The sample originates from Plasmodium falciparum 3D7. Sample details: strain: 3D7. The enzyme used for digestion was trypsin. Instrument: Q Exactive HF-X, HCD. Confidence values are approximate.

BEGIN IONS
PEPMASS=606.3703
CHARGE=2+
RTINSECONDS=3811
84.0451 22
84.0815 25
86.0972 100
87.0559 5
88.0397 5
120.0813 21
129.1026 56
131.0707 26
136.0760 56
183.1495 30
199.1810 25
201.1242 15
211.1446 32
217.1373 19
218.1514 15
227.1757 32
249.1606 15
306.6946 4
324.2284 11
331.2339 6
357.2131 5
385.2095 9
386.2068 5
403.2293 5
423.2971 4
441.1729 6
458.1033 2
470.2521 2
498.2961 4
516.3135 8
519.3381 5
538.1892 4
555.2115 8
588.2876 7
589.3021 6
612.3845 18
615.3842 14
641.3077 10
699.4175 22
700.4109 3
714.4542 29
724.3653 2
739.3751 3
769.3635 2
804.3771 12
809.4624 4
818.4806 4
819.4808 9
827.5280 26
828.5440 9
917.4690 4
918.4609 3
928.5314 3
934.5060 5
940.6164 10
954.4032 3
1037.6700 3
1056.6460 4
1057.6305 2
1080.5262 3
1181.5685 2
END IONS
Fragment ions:
- y2, 218.1514
- y4, 403.2293
- y5, 516.3135
- y6, 615.3842
- y7, 714.4542
- y8, 827.5280
- y9, 940.6164
- y10, 1037.6700
- y10²⁺, 519.3381
- b4, 385.2095
- b5, 498.2961
- y1-H2O, 129.1026
- y2-NH3, 201.1242
- y4-NH3, 386.2068
- a4, 357.2131
- internal PLI, 324.2284
- internal PLIV, 423.2971
- imm. Q-NH3, 84.0451
- imm. K-NH3, 84.0815
- imm. L/I, 86.0972
Candidates, best first:
#1 SSPLIVVIQGAK (99%)
Chemical formula: C55H98N14O16
Monoisotopic mass: 1210.7285 Da
Mass error: -2.0 ppm
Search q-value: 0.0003
From protein: Small ribosomal subunit assembling AARP2 protein (PF3D7_0106700, Q8I275)
Species: Plasmodium falciparum